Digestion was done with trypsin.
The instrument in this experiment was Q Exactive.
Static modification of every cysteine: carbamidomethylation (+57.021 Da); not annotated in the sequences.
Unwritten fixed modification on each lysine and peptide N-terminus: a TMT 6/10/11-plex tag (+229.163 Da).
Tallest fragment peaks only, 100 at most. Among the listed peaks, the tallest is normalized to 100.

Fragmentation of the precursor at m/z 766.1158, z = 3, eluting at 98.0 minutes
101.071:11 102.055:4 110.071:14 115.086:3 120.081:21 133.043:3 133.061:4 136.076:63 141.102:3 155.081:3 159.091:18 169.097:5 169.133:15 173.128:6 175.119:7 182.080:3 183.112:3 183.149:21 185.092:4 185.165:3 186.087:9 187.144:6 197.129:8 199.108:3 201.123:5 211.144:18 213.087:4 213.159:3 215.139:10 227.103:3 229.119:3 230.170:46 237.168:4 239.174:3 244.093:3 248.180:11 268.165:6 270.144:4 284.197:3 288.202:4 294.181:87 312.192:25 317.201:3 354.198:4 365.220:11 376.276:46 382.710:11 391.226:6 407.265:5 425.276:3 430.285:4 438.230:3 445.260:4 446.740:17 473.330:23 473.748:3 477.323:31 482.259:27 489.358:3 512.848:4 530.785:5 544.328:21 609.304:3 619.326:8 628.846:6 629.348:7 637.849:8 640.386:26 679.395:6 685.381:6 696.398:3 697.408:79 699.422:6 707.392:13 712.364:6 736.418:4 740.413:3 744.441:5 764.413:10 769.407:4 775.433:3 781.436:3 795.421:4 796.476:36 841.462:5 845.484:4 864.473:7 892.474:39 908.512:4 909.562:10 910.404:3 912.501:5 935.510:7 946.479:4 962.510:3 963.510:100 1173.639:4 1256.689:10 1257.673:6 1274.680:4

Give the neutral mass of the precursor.
The expression (m/z − 1.00728) × 3 evaluates to 2295.326 Da.

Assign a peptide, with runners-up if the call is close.
SINYGQAPLTLLVGYTK
Probability correct: 0.99

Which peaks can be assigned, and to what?
y1+ +K 376.276; y2+ +T 477.323; y3+ +Y 640.386; y4+ +G 697.408; y5+ +V 796.476; y6+ +L 909.562; b1+ +S 317.201; b2+ +I 430.285; b3+ +N 544.328; b4+ +Y 707.392; b5+ +G 764.413; b6+ +Q 892.474; b7+ +A 963.510; b9+ +PL 1173.639; y4-H2O+ 679.395; b7-NH3+ 946.479; b10-H2O+ 1256.689; b10-NH3+ 1257.673; a5+ 736.418; a6+ 864.473; a7+ 935.510; internal AP-CO 141.102; internal AP 169.097; internal PL-CO 183.149; internal LV-CO 185.165; internal GQ 186.087; internal LT-CO 187.144; internal LT-H2O 197.129; internal PL 211.144; internal LV 213.159; internal LT 215.139; internal PLT-H2O 294.181; internal PLT 312.192; internal PLTL 425.276; immonium Q 101.071; immonium Y 136.076; cleaved tag 230.170

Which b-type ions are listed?
b1, b2, b3, b4, b5, b6, b7 and b9.

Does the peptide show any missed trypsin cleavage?
Missed sites: 0.